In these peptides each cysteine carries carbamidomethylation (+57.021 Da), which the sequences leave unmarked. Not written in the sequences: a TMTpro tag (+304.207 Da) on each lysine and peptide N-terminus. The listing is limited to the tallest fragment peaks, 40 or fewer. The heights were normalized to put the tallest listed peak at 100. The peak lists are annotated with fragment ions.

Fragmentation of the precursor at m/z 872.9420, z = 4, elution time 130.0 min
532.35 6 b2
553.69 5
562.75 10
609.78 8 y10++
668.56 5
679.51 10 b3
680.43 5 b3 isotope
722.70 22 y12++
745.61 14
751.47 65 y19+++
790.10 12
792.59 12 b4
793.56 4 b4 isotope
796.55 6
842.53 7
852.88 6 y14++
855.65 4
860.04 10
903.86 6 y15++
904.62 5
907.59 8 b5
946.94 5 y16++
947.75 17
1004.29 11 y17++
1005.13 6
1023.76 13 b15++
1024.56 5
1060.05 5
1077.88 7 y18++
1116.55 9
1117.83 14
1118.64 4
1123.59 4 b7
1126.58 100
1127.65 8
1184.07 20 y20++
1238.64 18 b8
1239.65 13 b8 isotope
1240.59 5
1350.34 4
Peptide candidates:
1) VQFLDDTDPFNSTNFPEPSRPPLFTFR [near certain, 99%]
Mods: only the fixed ones
Calculated monoisotopic mass: 3487.7373 Da
Error: +0.5 ppm
Share of listed intensity explained: 49%
Bond coverage: 13 of 26
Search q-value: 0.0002
Source protein: FH1/FH2 domain-containing protein 3 (Fhod3, Q76LL6)
Protein positions: 8-34
Neutral mass: 3487.739 Da

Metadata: Derived from Mus musculus. Sample conditions: material: retina; mixed conditions: nine mouse strains at 4, 12 and 18 months, both sexes, plus pooled carrier channel. enzyme=trypsin. Recorded with CID fragmentation (instrument: Orbitrap Eclipse). Fragment masses are of low resolution, good to about 0.5 m/z.